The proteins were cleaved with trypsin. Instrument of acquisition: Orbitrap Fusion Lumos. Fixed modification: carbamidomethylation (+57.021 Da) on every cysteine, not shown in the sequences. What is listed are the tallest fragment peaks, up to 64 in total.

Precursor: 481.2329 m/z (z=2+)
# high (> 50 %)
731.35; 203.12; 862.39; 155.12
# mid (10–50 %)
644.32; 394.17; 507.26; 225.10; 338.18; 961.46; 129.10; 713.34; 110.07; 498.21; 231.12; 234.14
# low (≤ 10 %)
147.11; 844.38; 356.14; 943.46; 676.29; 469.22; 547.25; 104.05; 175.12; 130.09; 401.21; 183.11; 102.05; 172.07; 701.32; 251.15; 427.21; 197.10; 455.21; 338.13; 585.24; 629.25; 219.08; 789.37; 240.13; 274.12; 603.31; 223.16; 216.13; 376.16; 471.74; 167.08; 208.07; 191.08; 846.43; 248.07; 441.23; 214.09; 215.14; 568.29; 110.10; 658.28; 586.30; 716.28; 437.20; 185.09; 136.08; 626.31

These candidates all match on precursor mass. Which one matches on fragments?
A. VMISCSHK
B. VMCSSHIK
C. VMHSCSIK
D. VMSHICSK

D
Matches (b and y ions) = 4 for A, 4 for B, 6 for C and 10 for D.

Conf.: very strong
Annotated peaks:
104.05,imm. M
110.07,imm. H
129.10,y1-H2O
130.09,y1-NH3
147.11,y1
191.08,internal MS-CO
197.10,internal SH-CO
203.12,a2
216.13,y2-H2O
219.08,internal MS
223.16,internal HI-CO
225.10,internal SH
231.12,b2
234.14,y2
248.07,internal CS
251.15,internal HI
274.12,internal IC
338.13,internal MSH-H2O
338.18,internal SHI
356.14,internal MSH
376.16,y3-H2O
394.17,y3
427.21,a4
437.20,b4-H2O
455.21,b4
469.22,internal MSHI
498.21,internal SHIC
507.26,y4
568.29,b5
626.31,y5-H2O
644.32,y5
713.34,y6-H2O
731.35,y6
844.38,y7-H2O
862.39,y7